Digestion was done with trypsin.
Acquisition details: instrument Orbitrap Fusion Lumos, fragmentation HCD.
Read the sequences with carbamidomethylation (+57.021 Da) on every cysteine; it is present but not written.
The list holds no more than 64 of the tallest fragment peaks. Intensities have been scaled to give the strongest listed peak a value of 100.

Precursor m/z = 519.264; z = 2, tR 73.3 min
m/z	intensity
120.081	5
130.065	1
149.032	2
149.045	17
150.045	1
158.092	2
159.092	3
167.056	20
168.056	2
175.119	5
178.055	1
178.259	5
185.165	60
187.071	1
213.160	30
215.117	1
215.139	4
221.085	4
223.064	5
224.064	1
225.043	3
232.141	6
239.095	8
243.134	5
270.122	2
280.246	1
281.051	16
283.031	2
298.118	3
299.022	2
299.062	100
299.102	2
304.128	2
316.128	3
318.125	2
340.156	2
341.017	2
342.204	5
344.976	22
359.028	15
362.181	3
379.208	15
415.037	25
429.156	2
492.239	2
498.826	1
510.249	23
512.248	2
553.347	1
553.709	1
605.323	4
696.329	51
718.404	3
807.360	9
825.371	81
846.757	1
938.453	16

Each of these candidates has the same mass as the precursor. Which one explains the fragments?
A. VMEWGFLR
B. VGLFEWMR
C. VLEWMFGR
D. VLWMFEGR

Answer: C, VLEWMFGR. Ion types: b and y; matched: 2 for A, 3 for B, 9 for C and 5 for D.

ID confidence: firm
Peaks accounted for:
- 175.119: y1
- 232.141: y2
- 379.208: y3
- 510.249: y4
- 696.329: y5
- 825.371: y6
- 938.453: y7
- 213.160: b2
- 342.204: b3
- 158.092: y1-NH3
- 215.117: y2-NH3
- 362.181: y3-NH3
- 492.239: y4-H2O
- 340.156: y5-NH3++
- 807.360: y6-H2O
- 185.165: a2
- 215.139: internal LE-CO
- 243.134: internal LE
- 298.118: internal EW-H2O
- 316.128: internal EW
- 318.125: internal WM
- 120.081: imm. F
- 159.092: imm. W